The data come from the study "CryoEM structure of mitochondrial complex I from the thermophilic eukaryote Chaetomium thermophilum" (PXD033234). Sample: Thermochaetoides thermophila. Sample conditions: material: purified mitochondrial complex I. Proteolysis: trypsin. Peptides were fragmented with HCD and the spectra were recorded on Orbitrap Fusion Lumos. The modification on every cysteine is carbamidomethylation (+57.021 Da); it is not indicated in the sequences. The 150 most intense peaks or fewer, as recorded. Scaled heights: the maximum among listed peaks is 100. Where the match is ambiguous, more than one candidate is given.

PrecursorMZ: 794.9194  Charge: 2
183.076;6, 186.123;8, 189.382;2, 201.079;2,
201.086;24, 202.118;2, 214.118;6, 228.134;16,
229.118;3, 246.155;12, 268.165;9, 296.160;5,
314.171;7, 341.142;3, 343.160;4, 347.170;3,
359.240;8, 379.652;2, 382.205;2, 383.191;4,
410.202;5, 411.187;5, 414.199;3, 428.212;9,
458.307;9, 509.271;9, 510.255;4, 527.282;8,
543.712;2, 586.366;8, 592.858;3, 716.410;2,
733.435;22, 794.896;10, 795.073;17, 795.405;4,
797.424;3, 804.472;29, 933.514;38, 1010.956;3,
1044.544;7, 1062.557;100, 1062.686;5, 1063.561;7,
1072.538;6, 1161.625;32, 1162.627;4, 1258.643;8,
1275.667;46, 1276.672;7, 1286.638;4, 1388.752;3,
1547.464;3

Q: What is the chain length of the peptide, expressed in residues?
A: 14 amino acid residues.

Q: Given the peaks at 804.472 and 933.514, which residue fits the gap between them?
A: The interval measures 129.042 and matches glutamate (E), residue mass 129.043.

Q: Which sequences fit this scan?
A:
#1 EAINVEEAFQVIAR (99%)

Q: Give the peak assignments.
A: 246.155 y2, 359.240 y3, 458.307 y4, 586.366 y5, 733.435 y6, 804.472 y7, 933.514 y8, 1062.557 y9, 1161.625 y10, 1275.667 y11, 1388.752 y12, 201.086 b2, 314.171 b3, 428.212 b4, 527.282 b5, 716.410 y6-NH3, 1044.544 y9-H2O, 1258.643 y11-NH3, 183.076 b2-H2O, 296.160 b3-H2O, 410.202 b4-H2O, 411.187 b4-NH3, 509.271 b5-H2O, 510.255 b5-NH3, 186.123 internal-NV-CO, 214.118 internal-NV, 228.134 internal-IN, 229.118 internal-VE, 343.160 internal-NVE, 347.170 internal-AFQ, 1063.561 y9 isotope, 1162.627 y10 isotope, 1276.672 y11 isotope

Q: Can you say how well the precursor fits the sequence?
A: Referenced to the computed m/z of 794.9201, the error is -0.9 ppm.